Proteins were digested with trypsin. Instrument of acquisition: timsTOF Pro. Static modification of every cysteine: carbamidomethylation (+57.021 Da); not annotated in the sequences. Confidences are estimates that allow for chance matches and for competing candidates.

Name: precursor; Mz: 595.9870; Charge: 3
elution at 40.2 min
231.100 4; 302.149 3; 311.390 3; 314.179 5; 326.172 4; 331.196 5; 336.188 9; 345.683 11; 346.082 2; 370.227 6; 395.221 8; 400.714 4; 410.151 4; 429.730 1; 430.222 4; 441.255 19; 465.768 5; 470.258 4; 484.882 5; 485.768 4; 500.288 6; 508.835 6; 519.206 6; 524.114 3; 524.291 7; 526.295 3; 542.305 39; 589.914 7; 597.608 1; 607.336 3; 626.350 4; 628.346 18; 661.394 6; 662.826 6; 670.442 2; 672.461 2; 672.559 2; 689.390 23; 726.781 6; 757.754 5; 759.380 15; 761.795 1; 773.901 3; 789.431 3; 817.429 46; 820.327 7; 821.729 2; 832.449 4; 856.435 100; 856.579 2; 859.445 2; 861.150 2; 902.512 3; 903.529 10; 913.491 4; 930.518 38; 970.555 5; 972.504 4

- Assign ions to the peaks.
  231.100 y2; 500.288 y4; 628.346 y5; 759.380 y6; 856.435 y7; 370.227 b4; 441.255 b5; 542.305 b6; 817.429 b8; 930.518 b9; 465.768 b9²⁺; 524.291 b6-H2O; 336.188 b7-H2O²⁺; 400.714 b8-NH3²⁺; 913.491 b9-NH3; 626.350 internal PMQIR

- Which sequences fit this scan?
  RVGGATFQIPMQIRPD (high, 99%)